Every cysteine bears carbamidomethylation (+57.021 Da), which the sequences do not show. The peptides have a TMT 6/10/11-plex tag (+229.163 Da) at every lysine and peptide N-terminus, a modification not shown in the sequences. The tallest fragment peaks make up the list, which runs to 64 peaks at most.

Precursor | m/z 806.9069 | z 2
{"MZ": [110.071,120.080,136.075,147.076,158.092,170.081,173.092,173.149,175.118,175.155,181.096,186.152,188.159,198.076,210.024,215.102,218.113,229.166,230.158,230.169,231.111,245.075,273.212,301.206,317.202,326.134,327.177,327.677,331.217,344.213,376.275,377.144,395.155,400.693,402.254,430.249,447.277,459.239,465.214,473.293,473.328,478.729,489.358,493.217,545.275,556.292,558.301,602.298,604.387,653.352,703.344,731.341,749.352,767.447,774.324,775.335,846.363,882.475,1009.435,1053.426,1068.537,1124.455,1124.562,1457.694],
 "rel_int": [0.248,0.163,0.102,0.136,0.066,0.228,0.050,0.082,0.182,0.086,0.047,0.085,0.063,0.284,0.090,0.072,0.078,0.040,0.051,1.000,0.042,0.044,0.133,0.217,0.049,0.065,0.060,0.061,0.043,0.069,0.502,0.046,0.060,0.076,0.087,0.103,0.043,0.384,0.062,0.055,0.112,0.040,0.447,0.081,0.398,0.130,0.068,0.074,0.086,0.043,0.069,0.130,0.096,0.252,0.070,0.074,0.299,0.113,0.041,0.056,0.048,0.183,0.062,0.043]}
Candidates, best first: {"AEDGEN(+0.98)YDIK": 0.99}
Error: -2.6 ppm | Matched intensity: 51%
Identified fragments: 376.275: y1; 489.358: y2; 604.387: y3; 767.447: y4; 882.475: y5; 1068.537: y7; 301.206: b1; 430.249: b2; 545.275: b3; 602.298: b4; 731.341: b5; 846.363: b6; 1009.435: b7; 1124.455: b8; 273.212: a1; 402.254: a2; 703.344: a5; 136.075: imm. Y; 230.169: cleaved tag

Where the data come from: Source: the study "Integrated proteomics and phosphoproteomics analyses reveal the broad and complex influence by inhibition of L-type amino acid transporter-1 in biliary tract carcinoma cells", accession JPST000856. Taxonomy: Homo sapiens. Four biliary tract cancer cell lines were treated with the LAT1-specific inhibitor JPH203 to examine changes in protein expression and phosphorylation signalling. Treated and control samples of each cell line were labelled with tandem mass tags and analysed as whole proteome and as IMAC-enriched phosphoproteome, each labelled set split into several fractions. Enzyme: trypsin. Instrument | Q Exactive.